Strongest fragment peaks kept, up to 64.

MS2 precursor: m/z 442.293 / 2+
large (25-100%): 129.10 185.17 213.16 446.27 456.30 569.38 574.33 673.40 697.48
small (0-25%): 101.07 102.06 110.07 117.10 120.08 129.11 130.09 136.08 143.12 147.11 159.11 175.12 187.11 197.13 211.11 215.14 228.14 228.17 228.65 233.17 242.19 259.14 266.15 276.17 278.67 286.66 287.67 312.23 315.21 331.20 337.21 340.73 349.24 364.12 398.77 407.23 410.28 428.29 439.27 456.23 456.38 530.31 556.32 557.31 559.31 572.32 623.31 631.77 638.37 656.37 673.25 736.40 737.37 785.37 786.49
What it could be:
#1 SVKLPALR [0.98]
Modified residues: none | Elemental formula: C40H74N12O10 | Calculated mass: 882.5651 Da | Backbone bonds with an ion: 5 of 7 | Neutral mass: 882.571 Da
Assigned peaks: 175.12: y1, 456.30: y4, 228.65: y4^2, 569.38: y5, 697.48: y6, 349.24: y6^2, 398.77: y7^2, 187.11: b2, 315.21: b3, 428.29: b4, 439.27: y4-17, 340.73: y6-17^2, 410.28: b4-18, 159.11: a2, 129.11: R immonium
Likely interfering peptide: VLVQGLTR/2 at m/z 443.28, with 213.16: b2, 276.17: y2, 312.23: b3, 446.27: y4, 574.33: y5, 673.40: y6, 786.49: y7

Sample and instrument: Sample details: material: cells; genotype: wild type; treatment: electron donor: methanol; dose: 20 mM; medium: sulfate basal medium with cobalt and vitamin B12; time: mid-exponential phase. Proteolysis was carried out with trypsin. MS/MS on Orbitrap Exploris 480, fragmentation by HCD.